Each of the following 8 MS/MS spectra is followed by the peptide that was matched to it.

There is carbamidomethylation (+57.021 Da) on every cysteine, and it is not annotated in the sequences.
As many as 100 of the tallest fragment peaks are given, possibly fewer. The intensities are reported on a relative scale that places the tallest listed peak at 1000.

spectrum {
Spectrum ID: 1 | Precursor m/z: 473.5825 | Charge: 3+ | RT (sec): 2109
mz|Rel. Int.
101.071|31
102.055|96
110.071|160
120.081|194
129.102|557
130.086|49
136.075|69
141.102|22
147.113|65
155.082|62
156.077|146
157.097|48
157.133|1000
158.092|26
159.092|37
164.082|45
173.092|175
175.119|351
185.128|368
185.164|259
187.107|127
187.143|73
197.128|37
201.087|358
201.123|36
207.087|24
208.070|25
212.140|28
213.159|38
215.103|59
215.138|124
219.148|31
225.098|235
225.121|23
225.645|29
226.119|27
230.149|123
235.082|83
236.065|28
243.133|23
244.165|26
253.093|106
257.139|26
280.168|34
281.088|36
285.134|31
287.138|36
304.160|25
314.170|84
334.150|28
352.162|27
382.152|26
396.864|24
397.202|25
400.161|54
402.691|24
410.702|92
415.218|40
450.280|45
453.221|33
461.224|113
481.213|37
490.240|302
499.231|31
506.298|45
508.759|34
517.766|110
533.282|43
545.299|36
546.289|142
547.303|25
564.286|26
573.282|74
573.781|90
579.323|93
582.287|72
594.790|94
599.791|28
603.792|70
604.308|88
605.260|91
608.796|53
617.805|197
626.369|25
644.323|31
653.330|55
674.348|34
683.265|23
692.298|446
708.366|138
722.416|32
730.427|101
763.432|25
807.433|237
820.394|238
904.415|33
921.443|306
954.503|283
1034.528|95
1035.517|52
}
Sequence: ALAELTKSDWER
Posterior probability: 99%
Precursor mass error: +3.9 ppm
Organism: Homo sapiens
Ion assignments:
* 102.055 = imm(E)
* 157.133 = a2
* 158.092 = y1-NH3
* 159.092 = imm(W)
* 173.092 = int(AE-CO)
* 175.119 = y1
* 185.128 = b2
* 187.143 = int(LT-CO)
* 197.128 = int(LT-H2O)
* 201.087 = int(AE)
* 212.140 = int(TK-H2O)
* 215.138 = int(LT)
* 225.121 = int(EL-H2O)
* 230.149 = int(TK)
* 243.133 = int(EL)
* 287.138 = y2-NH3
* 304.160 = y2
* 314.170 = int(LAE)
* 410.702 = y6(2+)
* 415.218 = int(AELT)
* 461.224 = y7(2+)
* 490.240 = y3
* 508.759 = y8-H2O(2+)
* 517.766 = y8(2+)
* 573.282 = y9-H2O(2+)
* 573.781 = y9-H2O(2+) M+1
* 582.287 = y9(2+)
* 608.796 = y10-H2O(2+)
* 617.805 = y10(2+)
* 674.348 = y11(2+)
* 692.298 = y5
* 820.394 = y6
* 904.415 = y7-NH3
* 921.443 = y7
* 1034.528 = y8

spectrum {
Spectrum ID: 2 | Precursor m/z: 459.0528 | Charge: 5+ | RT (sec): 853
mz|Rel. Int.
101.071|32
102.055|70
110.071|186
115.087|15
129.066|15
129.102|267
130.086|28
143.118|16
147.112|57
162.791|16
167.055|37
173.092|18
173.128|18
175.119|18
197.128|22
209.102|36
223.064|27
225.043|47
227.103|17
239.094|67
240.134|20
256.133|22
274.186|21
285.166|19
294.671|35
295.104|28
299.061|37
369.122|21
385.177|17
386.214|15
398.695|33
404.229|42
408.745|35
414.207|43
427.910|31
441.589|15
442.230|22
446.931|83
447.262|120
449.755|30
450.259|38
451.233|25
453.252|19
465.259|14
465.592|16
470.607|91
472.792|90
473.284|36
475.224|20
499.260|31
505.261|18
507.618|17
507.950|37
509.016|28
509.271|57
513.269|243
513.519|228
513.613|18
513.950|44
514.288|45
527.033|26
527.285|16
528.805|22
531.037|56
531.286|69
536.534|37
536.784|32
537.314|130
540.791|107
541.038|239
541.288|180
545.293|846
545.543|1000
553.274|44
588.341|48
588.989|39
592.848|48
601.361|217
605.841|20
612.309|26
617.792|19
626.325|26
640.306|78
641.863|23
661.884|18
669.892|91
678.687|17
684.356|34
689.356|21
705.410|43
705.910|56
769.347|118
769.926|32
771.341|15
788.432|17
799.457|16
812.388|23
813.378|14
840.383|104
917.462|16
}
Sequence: IGAREPEEAHKEKPYRRPK
Posterior probability: 99%
Precursor mass error: -0.8 ppm
Organism: Homo sapiens
Ion assignments:
* 102.055 = imm(E)
* 110.071 = imm(H)
* 129.102 = y1-H2O
* 130.086 = y1-NH3
* 143.118 = a2
* 147.112 = y1
* 408.745 = y6(2+)
* 446.931 = y10(3+)
* 447.262 = y10(3+) M+1
* 470.607 = y11(3+)
* 472.792 = y7(2+)
* 527.285 = b5
* 528.805 = y8-NH3(2+)
* 537.314 = y8(2+)
* 588.989 = y14(3+)
* 592.848 = y9-NH3(2+)
* 601.361 = y9(2+)
* 669.892 = y10(2+)
* 705.410 = y11(2+)
* 705.910 = y11(2+) M+1
* 769.926 = y12(2+)
* 799.457 = y6-NH3

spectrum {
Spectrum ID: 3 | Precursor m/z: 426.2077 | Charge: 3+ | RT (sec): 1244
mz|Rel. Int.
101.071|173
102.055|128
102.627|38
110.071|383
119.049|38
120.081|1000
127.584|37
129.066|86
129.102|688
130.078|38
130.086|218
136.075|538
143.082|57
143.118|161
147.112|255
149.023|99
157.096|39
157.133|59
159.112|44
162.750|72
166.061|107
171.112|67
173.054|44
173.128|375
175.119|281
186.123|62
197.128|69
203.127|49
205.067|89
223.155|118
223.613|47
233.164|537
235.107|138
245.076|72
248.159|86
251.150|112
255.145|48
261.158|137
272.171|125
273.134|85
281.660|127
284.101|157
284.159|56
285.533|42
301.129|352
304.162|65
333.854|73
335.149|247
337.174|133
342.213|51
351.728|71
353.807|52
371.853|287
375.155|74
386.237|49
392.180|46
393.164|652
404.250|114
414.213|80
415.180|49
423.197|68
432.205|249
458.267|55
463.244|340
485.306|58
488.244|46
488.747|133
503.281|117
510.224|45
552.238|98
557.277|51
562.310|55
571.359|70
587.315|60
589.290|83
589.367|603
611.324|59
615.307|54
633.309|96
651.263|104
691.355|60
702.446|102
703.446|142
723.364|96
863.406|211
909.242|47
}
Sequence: YHIGDEVKCR
Posterior probability: 99%
Precursor mass error: -1.4 ppm
Organism: Homo sapiens
Ion assignments:
* 102.055 = imm(E)
* 110.071 = imm(H)
* 136.075 = imm(Y)
* 175.119 = y1
* 223.613 = y3-NH3(2+)
* 273.134 = a2
* 281.660 = y4(2+)
* 301.129 = b2
* 335.149 = y2
* 337.174 = y5-H2O(2+)
* 371.853 = y9(3+)
* 414.213 = b3
* 415.180 = int(IGDE)
* 423.197 = y7-H2O(2+)
* 432.205 = y7(2+)
* 463.244 = y3
* 488.747 = y8(2+)
* 557.277 = y9(2+)
* 562.310 = y4
* 691.355 = y5
* 863.406 = y7

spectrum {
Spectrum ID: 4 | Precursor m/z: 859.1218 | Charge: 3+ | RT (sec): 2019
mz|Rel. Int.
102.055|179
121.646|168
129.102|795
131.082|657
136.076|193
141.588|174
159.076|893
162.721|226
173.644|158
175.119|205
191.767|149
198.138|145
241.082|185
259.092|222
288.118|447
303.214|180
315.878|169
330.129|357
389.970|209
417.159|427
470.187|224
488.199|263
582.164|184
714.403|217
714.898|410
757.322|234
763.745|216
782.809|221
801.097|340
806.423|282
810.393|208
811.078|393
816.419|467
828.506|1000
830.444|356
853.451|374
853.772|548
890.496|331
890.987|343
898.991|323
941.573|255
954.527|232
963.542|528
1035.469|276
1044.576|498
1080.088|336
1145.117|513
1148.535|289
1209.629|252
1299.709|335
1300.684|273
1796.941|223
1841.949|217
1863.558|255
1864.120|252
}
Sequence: SAEEAYKQQIKEDNIGNQLLRK
Posterior probability: 99%
Precursor mass error: +1.3 ppm
Organism: Homo sapiens
Ion assignments:
* 102.055 = imm(E)
* 129.102 = y1-H2O
* 131.082 = a2
* 136.076 = imm(Y)
* 159.076 = b2
* 241.082 = int(EE-H2O)
* 259.092 = int(EE)
* 288.118 = b3
* 303.214 = y2
* 330.129 = int(AEE)
* 417.159 = b4
* 470.187 = b5-H2O
* 488.199 = b5
* 714.403 = y12(2+)
* 806.423 = y20(3+)
* 828.506 = y7
* 853.451 = parent-NH3(3+)
* 890.496 = y15-NH3(2+)
* 898.991 = y15(2+)
* 941.573 = y8
* 954.527 = y16-NH3(2+)
* 1035.469 = b9
* 1044.576 = y17(2+)
* 1080.088 = y18(2+)
* 1148.535 = b10
* 1299.709 = y11

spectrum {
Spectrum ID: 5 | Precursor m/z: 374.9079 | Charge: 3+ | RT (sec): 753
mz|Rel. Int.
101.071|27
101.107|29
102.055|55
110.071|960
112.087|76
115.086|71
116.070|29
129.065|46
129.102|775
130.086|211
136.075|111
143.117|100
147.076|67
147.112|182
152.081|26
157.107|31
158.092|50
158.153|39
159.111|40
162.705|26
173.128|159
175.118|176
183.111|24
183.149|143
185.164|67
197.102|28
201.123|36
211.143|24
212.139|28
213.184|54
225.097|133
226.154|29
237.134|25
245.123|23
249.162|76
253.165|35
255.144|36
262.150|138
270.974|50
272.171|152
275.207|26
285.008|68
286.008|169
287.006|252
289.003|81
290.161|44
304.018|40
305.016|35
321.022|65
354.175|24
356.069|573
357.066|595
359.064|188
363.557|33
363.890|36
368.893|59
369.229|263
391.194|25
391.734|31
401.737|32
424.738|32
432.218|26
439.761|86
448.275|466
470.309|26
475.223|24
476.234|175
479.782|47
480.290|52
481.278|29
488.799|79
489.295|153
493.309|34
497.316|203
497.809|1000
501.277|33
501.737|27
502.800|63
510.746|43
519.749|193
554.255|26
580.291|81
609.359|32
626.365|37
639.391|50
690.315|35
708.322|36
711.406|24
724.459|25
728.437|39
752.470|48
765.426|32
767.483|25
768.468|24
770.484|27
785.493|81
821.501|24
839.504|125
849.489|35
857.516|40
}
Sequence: KVIREPKPR
Posterior probability: 99%
Precursor mass error: -1.3 ppm
Organism: Homo sapiens
Ion assignments:
* 101.107 = a1
* 102.055 = imm(E)
* 112.087 = imm(R-NH3)
* 157.107 = y1-H2O
* 158.092 = y1-NH3
* 175.118 = y1
* 211.143 = b2-NH3
* 249.162 = y4(2+)
* 255.144 = y2-NH3
* 272.171 = y2
* 369.229 = parent-NH3(3+)
* 391.734 = y6(2+)
* 439.761 = y7-NH3(2+)
* 448.275 = y7(2+)
* 480.290 = y4-NH3
* 488.799 = y8-H2O(2+)
* 489.295 = y8-NH3(2+)
* 497.316 = y4
* 497.809 = y8(2+)
* 626.365 = y5
* 765.426 = y6-NH3

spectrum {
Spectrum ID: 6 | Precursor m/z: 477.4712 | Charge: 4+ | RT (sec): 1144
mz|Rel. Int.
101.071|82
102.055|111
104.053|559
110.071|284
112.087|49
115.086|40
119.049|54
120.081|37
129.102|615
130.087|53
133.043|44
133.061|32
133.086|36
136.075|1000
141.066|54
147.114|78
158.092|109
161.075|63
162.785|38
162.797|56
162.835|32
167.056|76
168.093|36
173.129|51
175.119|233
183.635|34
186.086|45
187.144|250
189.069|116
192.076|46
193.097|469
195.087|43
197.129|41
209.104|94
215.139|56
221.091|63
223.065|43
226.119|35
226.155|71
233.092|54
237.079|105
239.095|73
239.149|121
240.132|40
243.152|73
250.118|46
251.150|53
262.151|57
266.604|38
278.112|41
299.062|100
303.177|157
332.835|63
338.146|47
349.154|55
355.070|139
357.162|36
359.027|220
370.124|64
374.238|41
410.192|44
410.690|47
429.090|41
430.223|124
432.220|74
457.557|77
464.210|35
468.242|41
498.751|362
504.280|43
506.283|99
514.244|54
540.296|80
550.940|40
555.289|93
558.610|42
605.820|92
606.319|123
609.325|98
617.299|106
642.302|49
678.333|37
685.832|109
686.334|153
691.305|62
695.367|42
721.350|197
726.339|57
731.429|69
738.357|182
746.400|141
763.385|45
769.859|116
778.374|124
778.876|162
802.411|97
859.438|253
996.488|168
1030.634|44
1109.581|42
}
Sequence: MGYNACTLHGGKGQEQR
Posterior probability: 99%
Precursor mass error: -0.9 ppm
Organism: Homo sapiens
Ion assignments:
* 101.071 = imm(Q)
* 102.055 = imm(E)
* 104.053 = imm(M)
* 110.071 = imm(H)
* 112.087 = imm(R-NH3)
* 133.043 = imm(C(cam))
* 136.075 = imm(Y)
* 158.092 = y1-NH3
* 161.075 = a2
* 175.119 = y1
* 186.086 = int(NA)
* 187.144 = int(TL-CO)
* 189.069 = b2
* 193.097 = int(GY-CO)
* 195.087 = int(HG)
* 197.129 = int(TL-H2O)
* 215.139 = int(TL)
* 221.091 = int(GY)
* 250.118 = int(YN-CO)
* 251.150 = int(LH)
* 278.112 = int(YN)
* 303.177 = y2
* 332.835 = y9(3+)
* 430.223 = y8(2+)
* 432.220 = y3
* 457.557 = y12(3+)
* 498.751 = y9(2+)
* 555.289 = y10(2+)
* 605.820 = y11(2+)
* 606.319 = y11(2+) M+1
* 617.299 = y5
* 685.832 = y12(2+)
* 686.334 = y12(2+) M+1
* 721.350 = y13(2+)
* 769.859 = y14-NH3(2+)
* 778.374 = y14(2+)
* 778.876 = y14(2+) M+1
* 802.411 = y7
* 859.438 = y8
* 996.488 = y9
* 1109.581 = y10

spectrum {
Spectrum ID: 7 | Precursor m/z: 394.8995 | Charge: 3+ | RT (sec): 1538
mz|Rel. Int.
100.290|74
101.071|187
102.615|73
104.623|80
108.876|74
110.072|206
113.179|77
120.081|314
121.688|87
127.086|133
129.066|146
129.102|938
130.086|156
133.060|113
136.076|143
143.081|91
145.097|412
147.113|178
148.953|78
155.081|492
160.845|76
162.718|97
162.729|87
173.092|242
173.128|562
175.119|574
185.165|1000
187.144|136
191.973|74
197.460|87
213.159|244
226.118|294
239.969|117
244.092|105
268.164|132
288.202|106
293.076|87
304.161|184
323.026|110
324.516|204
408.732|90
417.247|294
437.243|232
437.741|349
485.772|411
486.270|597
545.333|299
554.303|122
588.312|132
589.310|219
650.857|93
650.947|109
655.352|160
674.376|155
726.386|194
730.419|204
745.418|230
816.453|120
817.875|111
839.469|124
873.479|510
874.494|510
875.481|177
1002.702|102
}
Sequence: VIPGAAEKIER
Posterior probability: 99%
Precursor mass error: -0.1 ppm
Organism: Homo sapiens
Ion assignments:
* 175.119 = y1
* 185.165 = a2
* 213.159 = b2
* 226.118 = int(PGA)
* 268.164 = int(IPG)
* 304.161 = y2
* 408.732 = y7(2+)
* 417.247 = y3
* 437.243 = y8(2+)
* 485.772 = y9(2+)
* 545.333 = y4
* 674.376 = y5
* 745.418 = y6
* 816.453 = y7
* 873.479 = y8

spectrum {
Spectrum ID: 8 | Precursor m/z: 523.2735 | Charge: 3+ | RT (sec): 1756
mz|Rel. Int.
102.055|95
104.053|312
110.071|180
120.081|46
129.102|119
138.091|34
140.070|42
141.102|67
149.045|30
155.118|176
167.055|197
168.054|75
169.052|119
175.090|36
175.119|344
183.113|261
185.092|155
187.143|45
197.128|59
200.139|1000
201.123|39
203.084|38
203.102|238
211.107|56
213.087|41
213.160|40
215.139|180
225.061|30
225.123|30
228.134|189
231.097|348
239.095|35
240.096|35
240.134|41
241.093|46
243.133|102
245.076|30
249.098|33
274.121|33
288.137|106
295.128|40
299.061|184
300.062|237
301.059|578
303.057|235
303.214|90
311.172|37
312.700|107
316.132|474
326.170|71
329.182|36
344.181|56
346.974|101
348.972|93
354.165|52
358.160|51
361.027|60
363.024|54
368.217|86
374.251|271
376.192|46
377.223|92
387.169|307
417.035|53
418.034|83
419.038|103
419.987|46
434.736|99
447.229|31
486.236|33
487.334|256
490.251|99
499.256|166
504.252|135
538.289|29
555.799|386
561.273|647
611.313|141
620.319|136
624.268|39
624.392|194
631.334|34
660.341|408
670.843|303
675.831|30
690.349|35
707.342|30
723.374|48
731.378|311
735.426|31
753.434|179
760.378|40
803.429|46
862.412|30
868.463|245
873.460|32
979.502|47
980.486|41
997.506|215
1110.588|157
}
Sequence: NLTELEDEHLAKR
Posterior probability: 99%
Precursor mass error: -1.0 ppm
Organism: Homo sapiens
Ion assignments:
* 102.055 = imm(E)
* 110.071 = imm(H)
* 175.119 = y1
* 200.139 = a2
* 211.107 = b2-NH3
* 228.134 = b2
* 303.214 = y2
* 311.172 = b3-H2O
* 312.700 = y5(2+)
* 326.170 = int(LTE-H2O)
* 329.182 = b3
* 344.181 = int(LTE)
* 358.160 = int(LED)
* 368.217 = y6-H2O(2+)
* 374.251 = y3
* 377.223 = y6(2+)
* 434.736 = y7(2+)
* 487.334 = y4
* 490.251 = y8-H2O(2+)
* 499.256 = y8(2+)
* 555.799 = y9(2+)
* 611.313 = y10-H2O(2+)
* 620.319 = y10(2+)
* 624.392 = y5
* 670.843 = y11(2+)
* 735.426 = y6-H2O
* 753.434 = y6
* 868.463 = y7
* 979.502 = y8-H2O
* 980.486 = y8-NH3
* 997.506 = y8
* 1110.588 = y9

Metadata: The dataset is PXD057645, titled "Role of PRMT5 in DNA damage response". Taxonomy: Homo sapiens. The study examines PRMT5, a symmetric arginine dimethyltransferase, and its interacting nuclear and mitochondrial proteins in human cells, and evaluates arginine methylation of these partners. Protein reduced with 5 mM TCEP, alkylated with 50 mM iodoacetamide, trypsin digested (1:50, 16 h, 37 °C), C18 desalted, resuspended in 2% acetonitrile/0.1% formic acid; LC-MS/MS on Orbitrap Exploris 240. Recorded for this sample: treatment: untreated. The proteins underwent trypsin digestion. Mass spectrometer Orbitrap Exploris 240, fragmentation HCD.